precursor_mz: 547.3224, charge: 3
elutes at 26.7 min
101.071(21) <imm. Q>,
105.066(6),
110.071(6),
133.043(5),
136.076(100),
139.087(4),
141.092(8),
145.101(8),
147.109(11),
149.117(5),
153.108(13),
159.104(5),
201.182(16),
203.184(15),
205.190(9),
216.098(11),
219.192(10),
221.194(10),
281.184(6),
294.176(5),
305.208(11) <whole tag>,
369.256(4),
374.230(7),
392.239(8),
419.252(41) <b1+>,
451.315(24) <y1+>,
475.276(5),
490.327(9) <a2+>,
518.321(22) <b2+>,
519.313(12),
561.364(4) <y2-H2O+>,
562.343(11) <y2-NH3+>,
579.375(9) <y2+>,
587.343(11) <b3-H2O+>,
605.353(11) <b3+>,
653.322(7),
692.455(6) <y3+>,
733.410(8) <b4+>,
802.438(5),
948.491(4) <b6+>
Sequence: [+304.2054]-NVSQSQLQK[+304.2054]
Certainty: 0.99
Calculated monoisotopic mass: 1638.9514 Da | Precursor error: -3.7 ppm

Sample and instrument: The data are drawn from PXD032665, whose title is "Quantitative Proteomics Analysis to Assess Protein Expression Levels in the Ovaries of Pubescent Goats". This sample is of Capra hircus origin. Sample details: strain: Anhui white goat; material: ovary; itraq mix: prepubertal and pubertal ovaries. Enzyme: trypsin. Instrument = Q Exactive HF.